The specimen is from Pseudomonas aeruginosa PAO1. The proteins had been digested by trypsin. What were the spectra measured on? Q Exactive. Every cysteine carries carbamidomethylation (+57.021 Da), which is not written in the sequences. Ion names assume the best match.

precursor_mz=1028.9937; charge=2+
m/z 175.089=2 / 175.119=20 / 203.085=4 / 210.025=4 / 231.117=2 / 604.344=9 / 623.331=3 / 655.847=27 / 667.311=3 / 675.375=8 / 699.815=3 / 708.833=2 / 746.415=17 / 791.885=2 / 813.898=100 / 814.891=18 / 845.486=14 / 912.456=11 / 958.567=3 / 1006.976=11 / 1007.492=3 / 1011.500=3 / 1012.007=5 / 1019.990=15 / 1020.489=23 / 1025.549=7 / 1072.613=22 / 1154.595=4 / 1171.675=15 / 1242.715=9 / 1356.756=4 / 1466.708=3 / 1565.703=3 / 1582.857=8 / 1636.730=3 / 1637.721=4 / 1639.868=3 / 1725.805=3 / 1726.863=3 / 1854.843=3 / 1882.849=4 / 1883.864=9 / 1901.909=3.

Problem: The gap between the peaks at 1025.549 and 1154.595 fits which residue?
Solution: Measured gap 129.046 versus residue mass 129.043: a match to glutamate (E).

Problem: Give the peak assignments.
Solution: 813.898 y15^2+, 655.847 y11^2+, 1020.489 precursor-NH3^2+, 175.119 y1, 1019.990 precursor-H2O^2+, 912.456 y8, 1883.864 b18 M+1, 1025.549 y9, 1882.849 b18, 203.085 b2, 1637.721 b16 M+1, 1154.595 y10, 1636.730 b16, 1565.703 b15, 623.331 y5, 667.311 b13^2+, 708.833 b14-H2O^2+, 175.089 a2

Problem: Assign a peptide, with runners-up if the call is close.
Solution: {"AMLDGSGDREISTTMAFVR": "99%"}
Probably co-isolated: VMTSGPENAVNLVAAGSTLAR/2 at m/z 1029.54, with 231.117 b2, 604.344 y6, 675.375 y7, 746.415 y8, 845.486 y9, 958.567 y10, 1072.613 y11, 1171.675 y12, 1242.715 y13, 1356.756 y14, 1582.857 y16, 1639.868 y17